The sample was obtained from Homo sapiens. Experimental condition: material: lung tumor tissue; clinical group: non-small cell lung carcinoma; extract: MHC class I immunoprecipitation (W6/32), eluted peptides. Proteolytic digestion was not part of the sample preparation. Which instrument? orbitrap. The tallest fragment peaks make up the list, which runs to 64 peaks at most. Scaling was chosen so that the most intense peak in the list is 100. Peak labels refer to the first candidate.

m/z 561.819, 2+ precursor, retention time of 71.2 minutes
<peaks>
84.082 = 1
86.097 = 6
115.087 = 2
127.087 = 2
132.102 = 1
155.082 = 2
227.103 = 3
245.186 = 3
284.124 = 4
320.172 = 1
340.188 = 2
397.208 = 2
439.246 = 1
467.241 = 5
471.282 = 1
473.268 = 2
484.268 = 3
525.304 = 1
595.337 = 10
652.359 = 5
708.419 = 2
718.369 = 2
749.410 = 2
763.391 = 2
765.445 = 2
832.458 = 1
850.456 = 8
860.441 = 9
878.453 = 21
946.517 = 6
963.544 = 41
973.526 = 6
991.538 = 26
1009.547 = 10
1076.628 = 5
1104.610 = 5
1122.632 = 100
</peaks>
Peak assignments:
132.102: y1
245.186: y2
471.282: y4
320.172: b2
467.241: b3
595.337: b4
652.359: b5
749.410: b6
878.453: b7
991.538: b8
860.441: b7-H2O
973.526: b8-H2O
439.246: a3
850.456: a7
963.544: a8
1122.632: precursor
284.124: internal GPE
340.188: internal PEL
397.208: internal GPEL
84.082: immonium K-NH3
86.097: immonium L/I
ID: RYFKGPELL - secure
PTMs: none
Molecular formula: C54H83N13O13
Monoisotopic mass: 1121.6233 Da
Cleavages seen: 7 of 8
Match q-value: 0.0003